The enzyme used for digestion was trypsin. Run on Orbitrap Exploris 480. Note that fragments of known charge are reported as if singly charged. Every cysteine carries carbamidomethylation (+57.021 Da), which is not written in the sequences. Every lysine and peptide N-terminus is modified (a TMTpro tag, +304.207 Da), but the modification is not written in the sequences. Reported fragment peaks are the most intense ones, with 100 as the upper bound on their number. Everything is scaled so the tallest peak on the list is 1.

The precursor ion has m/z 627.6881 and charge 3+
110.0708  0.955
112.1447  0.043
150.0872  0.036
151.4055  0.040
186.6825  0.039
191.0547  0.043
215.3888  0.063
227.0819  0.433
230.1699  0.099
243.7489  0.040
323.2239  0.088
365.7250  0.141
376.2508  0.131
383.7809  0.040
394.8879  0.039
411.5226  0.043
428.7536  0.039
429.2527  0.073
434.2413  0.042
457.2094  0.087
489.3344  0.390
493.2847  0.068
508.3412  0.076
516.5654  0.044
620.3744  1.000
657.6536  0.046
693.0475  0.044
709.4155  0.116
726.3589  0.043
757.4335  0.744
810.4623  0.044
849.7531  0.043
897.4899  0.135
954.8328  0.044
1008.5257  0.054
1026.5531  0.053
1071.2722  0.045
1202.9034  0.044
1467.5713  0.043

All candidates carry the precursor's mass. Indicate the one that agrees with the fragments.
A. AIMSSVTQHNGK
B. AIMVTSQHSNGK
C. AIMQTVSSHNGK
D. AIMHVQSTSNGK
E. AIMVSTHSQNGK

D.

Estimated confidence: 99%
Fragment annotation: 620.3744 b3 | 110.0708 H immonium | 757.4335 b4 | 489.3344 b2 | 897.4899 y6 | 376.2508 b1 | 709.4155 y4 | 508.3412 y2 | 1008.5257 y7-NH3 | 810.4623 y5 | 428.7536 b5(2+)